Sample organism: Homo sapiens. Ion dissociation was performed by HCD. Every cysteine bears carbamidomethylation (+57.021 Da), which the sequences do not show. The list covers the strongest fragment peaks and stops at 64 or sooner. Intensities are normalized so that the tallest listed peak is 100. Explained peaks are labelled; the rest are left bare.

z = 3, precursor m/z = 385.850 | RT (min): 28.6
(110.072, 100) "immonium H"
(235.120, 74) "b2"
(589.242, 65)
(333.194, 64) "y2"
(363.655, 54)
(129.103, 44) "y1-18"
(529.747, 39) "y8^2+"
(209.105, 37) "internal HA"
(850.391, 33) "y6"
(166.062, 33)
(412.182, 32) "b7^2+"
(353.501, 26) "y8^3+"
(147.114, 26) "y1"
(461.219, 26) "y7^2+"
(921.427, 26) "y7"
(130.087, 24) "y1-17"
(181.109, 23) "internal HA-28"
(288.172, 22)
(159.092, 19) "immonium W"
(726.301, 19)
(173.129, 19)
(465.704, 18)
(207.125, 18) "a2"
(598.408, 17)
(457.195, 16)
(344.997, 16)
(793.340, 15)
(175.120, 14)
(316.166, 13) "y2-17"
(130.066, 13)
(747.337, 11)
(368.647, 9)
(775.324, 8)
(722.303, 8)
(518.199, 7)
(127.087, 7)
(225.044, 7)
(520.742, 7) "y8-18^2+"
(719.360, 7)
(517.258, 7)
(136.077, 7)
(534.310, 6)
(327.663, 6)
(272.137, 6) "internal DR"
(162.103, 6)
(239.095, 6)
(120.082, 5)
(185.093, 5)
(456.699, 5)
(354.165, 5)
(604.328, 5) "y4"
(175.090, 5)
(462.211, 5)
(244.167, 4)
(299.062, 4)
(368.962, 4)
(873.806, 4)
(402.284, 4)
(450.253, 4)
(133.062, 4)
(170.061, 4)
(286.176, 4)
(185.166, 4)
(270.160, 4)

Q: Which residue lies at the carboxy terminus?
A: Lysine, written K.

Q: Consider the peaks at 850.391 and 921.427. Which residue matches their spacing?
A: Peak-to-peak difference 71.036; matches alanine (A), residue mass 71.037.

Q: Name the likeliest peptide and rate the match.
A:
* PHAMDRDWK - 90%